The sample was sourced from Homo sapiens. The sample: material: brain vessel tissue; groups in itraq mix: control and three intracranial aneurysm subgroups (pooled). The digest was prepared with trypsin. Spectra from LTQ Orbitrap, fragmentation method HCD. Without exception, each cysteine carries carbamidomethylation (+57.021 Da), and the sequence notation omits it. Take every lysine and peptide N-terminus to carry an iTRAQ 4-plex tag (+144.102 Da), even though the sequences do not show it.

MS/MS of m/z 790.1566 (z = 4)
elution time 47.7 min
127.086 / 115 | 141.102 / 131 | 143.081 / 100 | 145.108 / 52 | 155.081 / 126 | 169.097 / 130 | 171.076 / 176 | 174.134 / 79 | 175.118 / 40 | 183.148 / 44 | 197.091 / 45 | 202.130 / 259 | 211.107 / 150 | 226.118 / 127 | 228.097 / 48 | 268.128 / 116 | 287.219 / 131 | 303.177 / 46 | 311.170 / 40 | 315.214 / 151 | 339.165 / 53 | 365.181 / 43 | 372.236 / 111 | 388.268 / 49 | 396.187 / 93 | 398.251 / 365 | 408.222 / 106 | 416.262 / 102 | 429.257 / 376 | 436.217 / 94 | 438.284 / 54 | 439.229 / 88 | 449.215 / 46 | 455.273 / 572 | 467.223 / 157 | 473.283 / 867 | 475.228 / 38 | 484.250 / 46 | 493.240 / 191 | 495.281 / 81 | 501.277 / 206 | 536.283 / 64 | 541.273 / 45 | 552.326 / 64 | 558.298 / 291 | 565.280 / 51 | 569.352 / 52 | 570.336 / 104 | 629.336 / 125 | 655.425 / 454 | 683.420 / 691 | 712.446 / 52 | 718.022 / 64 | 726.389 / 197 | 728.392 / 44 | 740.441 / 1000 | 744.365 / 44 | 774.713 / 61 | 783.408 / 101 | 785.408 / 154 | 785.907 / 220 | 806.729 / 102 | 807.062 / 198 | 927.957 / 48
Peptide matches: {"GLTGPIGPP(ox)GPAGAP(ox)GDKGESGPSGPAGPTGAR": 0.60}
Measured neutral mass: 3156.597 Da
Assigned peaks: 175.12 -> y1, 303.18 -> y3, 501.28 -> y5, 558.30 -> y6, 629.34 -> y7, 726.39 -> y8, 783.41 -> y9, 484.25 -> y11^2, 785.41 -> y16^2, 927.96 -> y19^2, 806.73 -> y26^3, 202.13 -> b1, 315.21 -> b2, 416.26 -> b3, 473.28 -> b4, 570.34 -> b5, 683.42 -> b6, 740.44 -> b7, 541.27 -> y6-17, 398.25 -> b3-18, 455.27 -> b4-18, 552.33 -> b5-18, 174.13 -> a1, 287.22 -> a2, 388.27 -> a3, 655.43 -> a6, 712.45 -> a7, 785.91 -> precursor-17^4, 127.09 -> int GP-28, 141.10 -> int PA-28, 143.08 -> int P(ox)G-28, 155.08 -> int GP, 169.10 -> int PA, 171.08 -> int P(ox)G, 211.11 -> int PP(ox), 226.12 -> int GPA, 268.13 -> int GPP(ox), 339.17 -> int P(ox)GPA, 365.18 -> int PP(ox)GP, 396.19 -> int P(ox)GPAG, 436.22 -> int PP(ox)GPA, 467.22 -> int P(ox)GPAGA, 493.24 -> int PP(ox)GPAG, 744.37 -> int P(ox)GDKGE, 145.11 -> intact tag, 807.06 -> y26^3 iso1